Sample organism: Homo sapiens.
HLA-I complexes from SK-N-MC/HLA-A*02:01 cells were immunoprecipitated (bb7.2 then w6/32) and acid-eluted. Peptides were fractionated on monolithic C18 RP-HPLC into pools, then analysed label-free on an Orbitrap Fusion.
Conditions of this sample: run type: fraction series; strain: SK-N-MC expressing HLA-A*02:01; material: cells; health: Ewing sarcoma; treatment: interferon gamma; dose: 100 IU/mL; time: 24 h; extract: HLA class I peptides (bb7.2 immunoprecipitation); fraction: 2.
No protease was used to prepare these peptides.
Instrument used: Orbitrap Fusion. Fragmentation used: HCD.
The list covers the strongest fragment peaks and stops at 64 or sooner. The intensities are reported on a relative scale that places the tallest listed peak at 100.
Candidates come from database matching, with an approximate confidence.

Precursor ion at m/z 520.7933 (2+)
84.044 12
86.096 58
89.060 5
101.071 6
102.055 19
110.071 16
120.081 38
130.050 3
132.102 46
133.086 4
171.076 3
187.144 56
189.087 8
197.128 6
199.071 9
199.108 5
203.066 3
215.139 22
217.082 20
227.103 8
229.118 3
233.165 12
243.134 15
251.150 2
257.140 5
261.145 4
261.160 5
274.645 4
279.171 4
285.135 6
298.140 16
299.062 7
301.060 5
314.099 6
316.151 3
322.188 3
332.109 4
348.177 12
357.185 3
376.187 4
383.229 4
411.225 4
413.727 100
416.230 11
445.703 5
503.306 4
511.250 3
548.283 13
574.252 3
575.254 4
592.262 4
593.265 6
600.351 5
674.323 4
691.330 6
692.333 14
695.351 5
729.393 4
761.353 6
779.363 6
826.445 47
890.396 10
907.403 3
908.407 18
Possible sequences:
1) TLPEAIHFL (0.99)
Modified residues: none
Chemical formula: C50H77N11O13
Calculated monoisotopic mass: 1039.5702 Da
Explained intensity: 67%
Bond coverage: 6 of 8
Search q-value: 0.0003
Organism: Homo sapiens
Precursor neutral mass: 1039.572 Da
Peak annotations: 132.102: y1 +L; 279.171: y2 +F; 416.230: y3 +H; 600.351: y5 +AI; 729.393: y6 +E; 826.445: y7 +P; 413.727: y7++; 215.139: b2 +TL; 197.128: b2-H2O; 187.144: a2; 199.108: internal PE-CO; 227.103: internal PE; 251.150: internal IH; 257.140: internal HF-CO; 285.135: internal HF; 298.140: internal PEA; 322.188: internal AIH; 411.225: internal LPEA; 548.283: internal PEAIH; 695.351: internal PEAIHF; 84.044: immonium E-H2O; 86.096: immonium L/I; 102.055: immonium E; 110.071: immonium H; 120.081: immonium F
Further peaks fit a co-eluting peptide: FLDSEVSEL, charge 2, m/z 519.75; its peaks: 261.145: y2; 261.160: b2; 348.177: y3; 376.187: b3; 592.262: b5; 691.330: b6; 907.403: b8